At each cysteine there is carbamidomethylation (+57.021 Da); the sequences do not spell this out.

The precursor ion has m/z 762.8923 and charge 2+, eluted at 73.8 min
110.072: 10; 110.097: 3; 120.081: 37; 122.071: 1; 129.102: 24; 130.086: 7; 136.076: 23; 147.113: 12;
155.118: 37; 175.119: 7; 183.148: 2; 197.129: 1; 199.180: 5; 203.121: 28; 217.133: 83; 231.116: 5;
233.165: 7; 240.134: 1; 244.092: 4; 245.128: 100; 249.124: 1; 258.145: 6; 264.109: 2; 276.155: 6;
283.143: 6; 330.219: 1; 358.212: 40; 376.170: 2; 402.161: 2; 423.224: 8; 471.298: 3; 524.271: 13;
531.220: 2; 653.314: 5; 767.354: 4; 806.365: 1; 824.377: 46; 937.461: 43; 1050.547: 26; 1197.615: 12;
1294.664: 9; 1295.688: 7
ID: VMPFIIGNETFEK
Confidence in the match: 0.99
Not ruled out: n/a
Mods: none | Molecular formula: C71H109N15O20S | Calculated mass: 1523.7694 Da | Error: +0.4 ppm | Explained intensity: 82% | Precursor neutral mass: 1523.770 Da
Matched peaks:
110.072: 10 n/a; 110.097: 3 n/a; 120.081: 37 imm. F; 122.071: 1 n/a; 129.102: 24 y1-H2O; 130.086: 7 y1-NH3; 136.076: 23 n/a; 147.113: 12 y1;
155.118: 37 n/a; 175.119: 7 n/a; 183.148: 2 n/a; 197.129: 1 n/a; 199.180: 5 n/a; 203.121: 28 a2; 217.133: 83 int PF-CO; 231.116: 5 b2;
233.165: 7 n/a; 240.134: 1 n/a; 244.092: 4 int NE; 245.128: 100 int PF; 249.124: 1 int TF; 258.145: 6 y2-H2O; 264.109: 2 n/a; 276.155: 6 y2;
283.143: 6 n/a; 330.219: 1 n/a; 358.212: 40 int PFI; 376.170: 2 int MPF; 402.161: 2 int GNET; 423.224: 8 y3; 471.298: 3 int PFII; 524.271: 13 y4;
531.220: 2 n/a; 653.314: 5 y5; 767.354: 4 y6; 806.365: 1 y7-H2O; 824.377: 46 y7; 937.461: 43 y8; 1050.547: 26 y9; 1197.615: 12 y10;
1294.664: 9 y11; 1295.688: 7 n/a

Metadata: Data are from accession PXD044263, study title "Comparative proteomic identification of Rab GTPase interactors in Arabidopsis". Sample organism: Arabidopsis thaliana. Recorded for this sample: strain: Col-0; material: roots; treatment: naphthyl acetic acid; dose: 5 µM; time: 3 days after treatment (17 days growth); medium: 0.3x Murashige and Skoog, 1% sucrose, liquid; extract: anti-GFP co-immunoprecipitation of crosslinked microsomes. The protein sample was treated with trypsin for digestion. Spectra were acquired on Q Exactive.